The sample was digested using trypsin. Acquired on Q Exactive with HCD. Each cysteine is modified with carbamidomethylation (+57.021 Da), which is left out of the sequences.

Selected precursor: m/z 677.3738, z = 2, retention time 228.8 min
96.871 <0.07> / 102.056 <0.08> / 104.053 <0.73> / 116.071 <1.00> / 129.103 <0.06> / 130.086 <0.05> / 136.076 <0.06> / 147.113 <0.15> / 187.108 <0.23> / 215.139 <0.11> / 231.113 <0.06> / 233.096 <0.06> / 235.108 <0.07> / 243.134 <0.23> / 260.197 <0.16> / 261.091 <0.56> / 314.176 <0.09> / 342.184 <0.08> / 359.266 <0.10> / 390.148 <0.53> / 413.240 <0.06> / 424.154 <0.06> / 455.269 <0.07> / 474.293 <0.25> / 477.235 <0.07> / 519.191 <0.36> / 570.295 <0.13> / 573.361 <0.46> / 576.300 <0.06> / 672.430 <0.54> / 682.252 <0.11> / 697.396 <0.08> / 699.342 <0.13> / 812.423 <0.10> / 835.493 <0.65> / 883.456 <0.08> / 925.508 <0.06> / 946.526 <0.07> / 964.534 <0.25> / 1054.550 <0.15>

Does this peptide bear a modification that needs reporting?
No, nothing to report.

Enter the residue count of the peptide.
12 residues in total.

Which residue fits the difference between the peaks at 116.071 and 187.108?
For a gap of 71.037, the match is alanine (A), with residue mass 71.037.

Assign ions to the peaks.
116.071 y1, 187.108 y2, 243.134 b2, 697.396 b6, 925.508 b8, 1054.550 b9, 883.456 y8-H2O, 102.056 a1, 215.139 a2, 342.184 int. LPM, 455.269 int. LLPM, 570.295 int. PMLLD, 699.342 int. PMLLDE, 104.053 Imm-M

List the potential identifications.
ELLPMLLDELAP
Conf.: 0.99
Other candidates: none